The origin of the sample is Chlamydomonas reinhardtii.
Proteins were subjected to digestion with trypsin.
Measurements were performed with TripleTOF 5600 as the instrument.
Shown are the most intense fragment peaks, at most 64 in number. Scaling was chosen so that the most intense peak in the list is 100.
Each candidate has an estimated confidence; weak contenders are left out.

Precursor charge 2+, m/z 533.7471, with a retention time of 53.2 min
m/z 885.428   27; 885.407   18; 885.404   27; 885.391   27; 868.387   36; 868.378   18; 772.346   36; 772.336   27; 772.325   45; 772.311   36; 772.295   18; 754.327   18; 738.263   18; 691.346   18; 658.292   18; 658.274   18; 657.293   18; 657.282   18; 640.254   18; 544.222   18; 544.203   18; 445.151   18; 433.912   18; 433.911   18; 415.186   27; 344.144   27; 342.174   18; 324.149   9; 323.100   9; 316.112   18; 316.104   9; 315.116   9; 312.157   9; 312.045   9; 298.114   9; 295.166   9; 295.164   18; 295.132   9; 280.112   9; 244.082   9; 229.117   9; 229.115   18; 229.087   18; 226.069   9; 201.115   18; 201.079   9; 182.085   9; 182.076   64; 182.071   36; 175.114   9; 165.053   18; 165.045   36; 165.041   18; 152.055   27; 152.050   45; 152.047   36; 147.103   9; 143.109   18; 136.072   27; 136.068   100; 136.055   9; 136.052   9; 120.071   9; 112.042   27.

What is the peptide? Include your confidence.
VEDAENNLY
Estimated confidence: 0.99

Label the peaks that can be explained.
229.12: b2 | 295.16: y2 | 344.14: b3 | 415.19: b4 | 544.22: b5 | 640.25: b6-H2O | 658.27: b6 | 772.31: b7 | 868.38: b8-NH3 | 885.39: b8